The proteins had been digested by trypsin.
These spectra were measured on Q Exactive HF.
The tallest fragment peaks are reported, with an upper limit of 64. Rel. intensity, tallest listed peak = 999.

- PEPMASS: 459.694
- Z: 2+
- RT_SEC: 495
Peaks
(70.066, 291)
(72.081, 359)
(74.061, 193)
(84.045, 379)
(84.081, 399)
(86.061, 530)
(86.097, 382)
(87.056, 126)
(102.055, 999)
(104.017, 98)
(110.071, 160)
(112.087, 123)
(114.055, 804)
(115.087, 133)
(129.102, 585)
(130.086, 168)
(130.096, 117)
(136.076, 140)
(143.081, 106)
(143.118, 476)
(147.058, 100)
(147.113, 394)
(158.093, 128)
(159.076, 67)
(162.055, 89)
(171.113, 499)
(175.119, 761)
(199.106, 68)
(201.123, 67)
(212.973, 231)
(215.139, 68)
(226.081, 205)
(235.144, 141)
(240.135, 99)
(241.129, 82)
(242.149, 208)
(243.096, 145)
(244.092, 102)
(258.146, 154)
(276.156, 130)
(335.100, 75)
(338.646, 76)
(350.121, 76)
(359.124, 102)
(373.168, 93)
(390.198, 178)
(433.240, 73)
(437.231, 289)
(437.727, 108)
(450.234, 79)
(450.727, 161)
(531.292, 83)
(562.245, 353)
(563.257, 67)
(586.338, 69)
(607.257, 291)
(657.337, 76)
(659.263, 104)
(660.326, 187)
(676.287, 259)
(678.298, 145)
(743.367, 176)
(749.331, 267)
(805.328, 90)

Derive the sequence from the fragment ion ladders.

Neutral mass 917.373 Da (precursor m/z 459.694, 2+).

y ions: C-terminus first, starting mass water plus a proton (19.018):
y1 147.113: +128.095 = K
y2 276.156: +129.043 = E
y3 390.198: +114.042 = N
y5 562.245: +172.047 = a gap consistent with D + G
y6 676.287: +114.042 = N
y7 805.328: +129.041 = E
MH+ minus the last y ion: 113.05 = A with the terminal +42.01

We read the b series from the N-terminus, starting from a proton (1.007):
b1 114.055: +113.048 = A with the terminal +42.01
b2 243.096: +129.041 = E

Combined: [+42.0106]-AEN<gap 172.047>NEK. These steps give only the mass of each gap.

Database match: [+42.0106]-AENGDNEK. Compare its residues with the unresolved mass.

GD weighs 172.048, for the gap of 172.047.
Total: 917.373 Da calculated, 917.373 Da from the precursor.

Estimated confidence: 0.99
Assignments: 102.055 immonium E; 114.055 b1+; 129.102 y1-H2O+; 86.061 a1+; 84.081 immonium K-NH3; 147.113 y1+; 84.045 immonium E-H2O; 562.245 y5+; 676.287 y6+; 390.198 y3+; 130.086 y1-NH3+; 258.146 y2-H2O+; 243.096 b2+; 276.156 y2+; 87.056 immonium N; 659.263 y6-NH3+; 373.168 y3-NH3+; 805.328 y7+; 338.646 y6++
Likely also present: AVAAGNSC[+71.0371]R [z=2] - 171.113 b2+; 175.119 y1+; 242.149 b3+; 607.257 y5+; 678.298 y6+; 749.331 y7+